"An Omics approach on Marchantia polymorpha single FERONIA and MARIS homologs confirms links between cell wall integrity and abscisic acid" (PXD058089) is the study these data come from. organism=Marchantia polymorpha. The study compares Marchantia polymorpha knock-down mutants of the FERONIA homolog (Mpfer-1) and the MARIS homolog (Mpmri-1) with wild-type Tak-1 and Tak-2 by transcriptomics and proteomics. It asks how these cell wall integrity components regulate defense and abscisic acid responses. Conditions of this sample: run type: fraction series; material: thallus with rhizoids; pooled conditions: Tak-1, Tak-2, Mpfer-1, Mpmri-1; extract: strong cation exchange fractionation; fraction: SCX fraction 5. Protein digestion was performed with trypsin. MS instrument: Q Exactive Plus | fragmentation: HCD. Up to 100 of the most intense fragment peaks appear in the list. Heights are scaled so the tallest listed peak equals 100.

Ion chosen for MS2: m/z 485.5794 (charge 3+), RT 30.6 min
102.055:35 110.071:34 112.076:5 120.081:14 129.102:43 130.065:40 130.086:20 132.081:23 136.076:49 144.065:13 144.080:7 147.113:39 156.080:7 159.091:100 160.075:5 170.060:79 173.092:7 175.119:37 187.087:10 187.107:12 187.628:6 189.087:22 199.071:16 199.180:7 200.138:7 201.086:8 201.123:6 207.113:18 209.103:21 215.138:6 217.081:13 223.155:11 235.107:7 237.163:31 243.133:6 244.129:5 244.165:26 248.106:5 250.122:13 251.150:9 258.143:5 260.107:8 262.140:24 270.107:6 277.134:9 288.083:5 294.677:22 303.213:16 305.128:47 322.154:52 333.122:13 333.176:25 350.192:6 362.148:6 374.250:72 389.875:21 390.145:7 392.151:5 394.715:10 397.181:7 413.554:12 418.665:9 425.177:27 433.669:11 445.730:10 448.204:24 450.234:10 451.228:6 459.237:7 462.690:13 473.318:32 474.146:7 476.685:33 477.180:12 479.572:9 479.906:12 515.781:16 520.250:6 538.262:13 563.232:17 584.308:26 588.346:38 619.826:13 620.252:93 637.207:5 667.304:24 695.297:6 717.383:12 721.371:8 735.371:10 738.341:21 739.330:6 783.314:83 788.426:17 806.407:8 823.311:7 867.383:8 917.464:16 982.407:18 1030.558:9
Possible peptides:
* DTAHIEAEDVAKR: firm, 99%
PTMs: none | Formula: C60H99N19O23 | Precursor error: +0.2 ppm | Share of listed intensity explained: 37% | Bond coverage: 11 of 12 | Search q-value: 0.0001 | Measured neutral mass: 1453.716 Da
Fragment annotation: 102.06 -> E immonium, 110.07 -> H immonium, 175.12 -> y1, 187.63 -> y3++, 189.09 -> a2, 199.07 -> b2-H2O, 217.08 -> b2, 237.16 -> y4++, 270.11 -> b3-H2O, 294.68 -> y5++, 303.21 -> y2, 350.19 -> y6-H2O++, 374.25 -> y3, 389.88 -> y10+++, 394.72 -> y7++, 397.18 -> a4, 413.55 -> y11+++, 425.18 -> b4, 450.23 -> y8-H2O++, 451.23 -> int AHIE, 459.24 -> y8++, 473.32 -> y4, 479.57 -> precursor-H2O+++, 479.91 -> precursor-NH3+++, 515.78 -> y9++, 520.25 -> b5-H2O, 538.26 -> b5, 584.31 -> y10++, 588.35 -> y5, 619.83 -> y11++, 667.30 -> b6, 717.38 -> y6, 738.34 -> b7, 788.43 -> y7, 867.38 -> b8, 917.46 -> y8, 982.41 -> b9, 1030.56 -> y9
Likely interfering peptide: WYGDDADK/2 at m/z 485.20, with 147.11 -> y1, 262.14 -> y2, 333.18 -> y3, 448.20 -> y4, 563.23 -> y5, 620.25 -> y6, 783.31 -> y7